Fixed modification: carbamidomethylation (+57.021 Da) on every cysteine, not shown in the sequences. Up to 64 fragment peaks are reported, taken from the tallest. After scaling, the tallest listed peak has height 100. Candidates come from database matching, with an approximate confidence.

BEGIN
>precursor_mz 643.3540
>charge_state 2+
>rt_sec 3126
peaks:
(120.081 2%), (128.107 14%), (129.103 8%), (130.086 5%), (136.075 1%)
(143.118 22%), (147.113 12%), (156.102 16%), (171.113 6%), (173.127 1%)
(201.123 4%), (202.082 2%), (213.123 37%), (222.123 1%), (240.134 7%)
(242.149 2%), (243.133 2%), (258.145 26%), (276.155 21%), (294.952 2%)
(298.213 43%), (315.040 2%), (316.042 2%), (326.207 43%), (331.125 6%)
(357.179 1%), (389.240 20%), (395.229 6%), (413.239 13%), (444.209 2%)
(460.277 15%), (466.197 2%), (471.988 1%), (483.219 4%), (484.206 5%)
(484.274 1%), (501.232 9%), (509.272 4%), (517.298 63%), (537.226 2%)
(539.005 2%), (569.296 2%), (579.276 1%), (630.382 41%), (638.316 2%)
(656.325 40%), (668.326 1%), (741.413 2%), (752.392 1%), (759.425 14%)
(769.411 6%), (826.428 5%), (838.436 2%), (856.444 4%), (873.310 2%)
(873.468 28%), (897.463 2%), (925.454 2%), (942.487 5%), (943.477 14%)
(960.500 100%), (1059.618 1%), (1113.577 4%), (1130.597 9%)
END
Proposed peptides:
  (ac)-LGLSNEIGAIEK	secure
Precursor mass error: +0.7 ppm | From protein: Growth hormone-inducible transmembrane protein (GHITM, Q9H3K2)
Peak annotations:
y1	147.113
y2	276.155
y3	389.240
y4	460.277
y5	517.298
y6	630.382
y7	759.425
y8	873.468
y9	960.500
y11	1130.597
b1	156.102
b2	213.123
b3	326.207
b4	413.239
b6	656.325
b7	769.411
b8	826.428
b9	897.463
y1-H2O	129.103
y1-NH3	130.086
y2-H2O	258.145
y7-H2O	741.413
y8-NH3	856.444
y9-H2O	942.487
y9-NH3	943.477
y11-NH3	1113.577
b4-H2O	395.229
b5-H2O	509.272
b6-H2O	638.316
a1	128.107
a3	298.213
int. GL-CO	143.118
int. GL	171.113
int. LS-CO	173.127
int. LS	201.123
int. SN	202.082
int. IGA	242.149
int. EI	243.133
int. SNE	331.125
int. NEI	357.179
int. LSNE	444.209

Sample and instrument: The origin of the sample is Homo sapiens. Peptides were fragmented with HCD.